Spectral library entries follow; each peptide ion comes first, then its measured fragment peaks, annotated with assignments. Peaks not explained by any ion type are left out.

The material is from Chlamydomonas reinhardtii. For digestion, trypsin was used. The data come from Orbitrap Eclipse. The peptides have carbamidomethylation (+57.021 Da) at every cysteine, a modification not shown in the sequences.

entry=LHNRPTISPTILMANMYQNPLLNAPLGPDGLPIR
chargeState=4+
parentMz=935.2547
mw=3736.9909
m/z (Th) | Relative | Ion
385.256 | 208 | y3
509.308 | 77 | internal PLLNA
517.803 | 367 | y10(2+)
550.304 | 87 | b10-H2O(2+)
555.361 | 181 | y5
559.309 | 84 | b10(2+)
606.846 | 111 | b11-H2O(2+)
615.851 | 334 | b11(2+)
672.393 | 348 | b12(2+)
737.913 | 181 | b13(2+)
767.440 | 176 | y7
771.953 | 70 | y15(2+)
773.432 | 183 | b14(2+)
824.462 | 284 | y8
830.453 | 192 | b15(2+)
895.973 | 209 | b16(2+)
896.474 | 280 | b16(2+) isotope
902.140 | 74 | b24(3+)
937.547 | 74 | y9
1034.599 | 1000 | y10
1041.533 | 68 | b18(2+)
1042.035 | 135 | b18(2+) isotope
1098.556 | 269 | b19(2+)
1105.635 | 151 | y11
1203.625 | 62 | b21(2+)
1204.125 | 119 | b21(2+) isotope
1219.679 | 294 | y12
1220.682 | 312 | y12 isotope
1230.695 | 82 | b11
1260.166 | 79 | b22(2+)
1332.765 | 97 | y13
1343.778 | 64 | b12
1352.708 | 118 | b24(2+)
1353.207 | 318 | y25-NH3(2+)
1542.899 | 75 | y15
ID confidence: firm

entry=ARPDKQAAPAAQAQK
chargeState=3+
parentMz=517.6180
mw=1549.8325
m/z (Th) | Relative | Ion
211.119 | 161 | b2-NH3
228.146 | 158 | b2
258.145 | 74 | y2-NH3
339.688 | 167 | b6-H2O(2+)
357.201 | 399 | y7(2+)
384.212 | 84 | b7(2+)
419.731 | 337 | b8(2+)
440.225 | 139 | b4
539.293 | 85 | b11(2+)
545.305 | 120 | y5
568.320 | 150 | b5
611.315 | 74 | internal PDKQAA
616.342 | 121 | y6
713.394 | 1000 | y7
767.416 | 105 | b7
784.431 | 148 | y8
838.452 | 117 | b8
855.465 | 92 | y9
ID confidence: firm

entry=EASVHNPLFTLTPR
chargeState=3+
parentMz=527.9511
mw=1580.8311
m/z (Th) | Relative | Ion
173.092 | 48 | a2
175.119 | 46 | y1
215.139 | 59 | internal TL
255.145 | 67 | y2-NH3
272.172 | 129 | y2
359.170 | 73 | b7-H2O(2+)
373.219 | 216 | y3
468.294 | 58 | y4-H2O
486.303 | 221 | y4
587.351 | 572 | y5
620.279 | 655 | b6-H2O
638.290 | 126 | b6
716.409 | 176 | y6-H2O
717.331 | 213 | b7-H2O
734.419 | 1000 | y6
830.414 | 195 | b8-H2O
848.424 | 82 | b8
944.556 | 58 | y8
1058.600 | 50 | y9
ID confidence: firm

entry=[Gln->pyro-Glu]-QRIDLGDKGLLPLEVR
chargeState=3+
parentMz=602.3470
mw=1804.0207
m/z (Th) | Relative | Ion
274.188 | 211 | y2
307.187 | 100 | y5(2+)
474.749 | 149 | b9-H2O(2+)
483.755 | 156 | b9(2+)
496.251 | 236 | b4
540.296 | 125 | b10(2+)
596.840 | 154 | b11(2+)
613.367 | 1000 | y5
655.396 | 122 | y12(2+)
666.356 | 117 | b6
726.452 | 252 | y6
781.384 | 285 | b7
839.533 | 121 | y7
896.557 | 302 | y8
ID confidence: firm